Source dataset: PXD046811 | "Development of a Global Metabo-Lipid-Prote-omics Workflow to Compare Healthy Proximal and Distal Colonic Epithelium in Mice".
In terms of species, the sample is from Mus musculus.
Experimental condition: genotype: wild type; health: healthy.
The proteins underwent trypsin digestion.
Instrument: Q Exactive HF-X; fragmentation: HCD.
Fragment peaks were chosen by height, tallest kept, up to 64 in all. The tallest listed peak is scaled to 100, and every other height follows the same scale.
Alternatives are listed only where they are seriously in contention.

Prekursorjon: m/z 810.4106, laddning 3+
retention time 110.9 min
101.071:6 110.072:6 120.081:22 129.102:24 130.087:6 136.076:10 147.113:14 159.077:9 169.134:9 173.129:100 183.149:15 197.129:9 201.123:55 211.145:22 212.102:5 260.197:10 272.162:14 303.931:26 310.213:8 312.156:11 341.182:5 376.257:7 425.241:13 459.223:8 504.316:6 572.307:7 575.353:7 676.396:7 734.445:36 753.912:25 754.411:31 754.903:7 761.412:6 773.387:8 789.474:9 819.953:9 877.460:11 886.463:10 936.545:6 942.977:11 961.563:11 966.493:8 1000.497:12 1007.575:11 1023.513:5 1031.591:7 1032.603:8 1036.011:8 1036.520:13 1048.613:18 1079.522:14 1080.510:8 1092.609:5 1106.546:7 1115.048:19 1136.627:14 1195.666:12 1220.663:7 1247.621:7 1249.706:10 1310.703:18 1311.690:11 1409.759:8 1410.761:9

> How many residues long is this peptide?
A total of 22 residues.

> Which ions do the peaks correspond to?
147.113: y1
376.257: y3
504.316: y4
575.353: y5
676.396: y6
789.474: y7
936.545: y8
1007.575: y9
1136.627: y10
1249.706: y11
819.953: y14^2
877.460: y15^2
942.977: y16^2
1000.497: y17^2
1036.011: y18^2
1079.522: y19^2
1115.048: y20^2
201.123: b2
272.162: b3
129.102: y1-H2O
130.087: y1-NH3
1106.546: y20-NH3^2
341.182: b4-H2O
173.129: a2
159.077: internal-AS
101.071: Imm-Q
120.081: Imm-F
1036.520: y18^2 13C

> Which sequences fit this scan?
1. SIASADMDFNQLEAFLTAQTKK (confidence 0.99)

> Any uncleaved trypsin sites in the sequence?
Missed sites: 1, after K21.